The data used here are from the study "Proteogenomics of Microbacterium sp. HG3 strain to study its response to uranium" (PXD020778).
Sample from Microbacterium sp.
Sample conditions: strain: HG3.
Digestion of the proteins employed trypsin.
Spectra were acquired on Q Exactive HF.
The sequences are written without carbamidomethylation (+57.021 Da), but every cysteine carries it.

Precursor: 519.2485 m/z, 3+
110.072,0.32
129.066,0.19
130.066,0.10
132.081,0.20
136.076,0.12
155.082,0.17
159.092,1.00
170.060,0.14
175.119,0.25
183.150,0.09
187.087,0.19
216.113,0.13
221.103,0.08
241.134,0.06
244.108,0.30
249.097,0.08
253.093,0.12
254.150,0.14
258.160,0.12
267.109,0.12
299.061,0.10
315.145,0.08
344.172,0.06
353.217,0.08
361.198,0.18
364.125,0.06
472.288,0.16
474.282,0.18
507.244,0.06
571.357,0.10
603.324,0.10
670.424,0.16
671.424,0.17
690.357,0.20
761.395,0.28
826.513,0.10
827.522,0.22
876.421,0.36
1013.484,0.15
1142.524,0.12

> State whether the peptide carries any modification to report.
Nope.

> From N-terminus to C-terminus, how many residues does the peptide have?
The peptide is 13 residues long.

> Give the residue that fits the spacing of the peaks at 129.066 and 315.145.
Gap 186.079: tryptophan (W), residue mass 186.079.

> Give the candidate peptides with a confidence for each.
  AGWVEHDASEIWR [99%]

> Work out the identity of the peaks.
110.072 = Imm-H, 129.066 = b2, 159.092 = Imm-W, 175.119 = y1, 216.113 = int GW-28, 244.108 = int GW, 249.097 = int EH-18, 253.093 = int HD, 267.109 = int EH, 315.145 = b3, 344.172 = y2-17, 361.198 = y2, 474.282 = y3, 507.244 = y8(2+), 603.324 = y4, 690.357 = y5, 761.395 = y6, 876.421 = y7, 1013.484 = y8, 1142.524 = y9
Probably mixed in: IPGVVVPISR [z=2] - 472.288 = y4, 571.357 = y5, 670.424 = y6, 826.513 = y8